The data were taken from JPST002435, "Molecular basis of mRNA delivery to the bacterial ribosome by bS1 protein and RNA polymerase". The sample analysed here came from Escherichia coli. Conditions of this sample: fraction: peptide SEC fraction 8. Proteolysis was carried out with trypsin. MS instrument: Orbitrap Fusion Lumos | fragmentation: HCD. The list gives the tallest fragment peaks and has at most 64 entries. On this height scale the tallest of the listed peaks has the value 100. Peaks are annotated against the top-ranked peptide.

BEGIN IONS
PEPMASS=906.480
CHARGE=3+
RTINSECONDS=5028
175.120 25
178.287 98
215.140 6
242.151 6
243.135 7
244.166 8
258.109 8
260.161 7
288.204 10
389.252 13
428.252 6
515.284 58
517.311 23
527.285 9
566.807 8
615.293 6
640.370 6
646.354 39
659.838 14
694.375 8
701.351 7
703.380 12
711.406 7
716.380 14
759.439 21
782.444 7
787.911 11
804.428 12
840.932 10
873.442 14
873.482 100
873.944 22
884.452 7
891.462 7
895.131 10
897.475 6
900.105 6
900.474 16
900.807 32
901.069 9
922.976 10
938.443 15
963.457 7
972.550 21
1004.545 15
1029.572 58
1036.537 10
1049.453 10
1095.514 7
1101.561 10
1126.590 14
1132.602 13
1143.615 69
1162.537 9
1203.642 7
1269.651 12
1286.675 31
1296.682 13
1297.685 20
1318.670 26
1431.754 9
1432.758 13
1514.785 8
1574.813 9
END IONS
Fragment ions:
175.120  y1 +R
288.204  y2 +I
389.252  y3 +T
517.311  y4 +Q
646.354  y5 +E
759.439  y6 +L
873.482  y7 +N
972.550  y8 +V
1029.572  y9 +G
515.284  y9++
1143.615  y10 +N
1286.675  y11 +E[+14.0157]
1514.785  y13 +DL
428.252  b4
703.380  b6 +QF
804.428  b7 +T
891.462  b8 +S
1004.545  b9 +L
1132.602  b10 +Q
566.807  b10++
1203.642  b11 +A
1318.670  b12 +D
659.838  b12++
1431.754  b13 +L
716.380  b13++
1574.813  b14 +E[+14.0157]
787.911  b14++
873.442  b16++ +NG
922.976  b17++ +V
1036.537  b19++ +NL
1126.590  y10-NH3
1269.651  y11-NH3
900.474  p-H2O+++
900.807  p-NH3+++
215.140  int(TI)
242.151  int(LQ)
243.135  int(LE)
258.109  int(E[+14.0157]N)
873.944  b16++ 13C
1432.758  b13 13C
Hits:
1) DKLAQFTSLQADLE[+14.0157]NGVNLEQTIR	0.90
Chemical formula: C117H193N33O41
Monoisotopic mass: 2716.4032 Da
Taxon: Escherichia coli
Observed mass: 2716.418 Da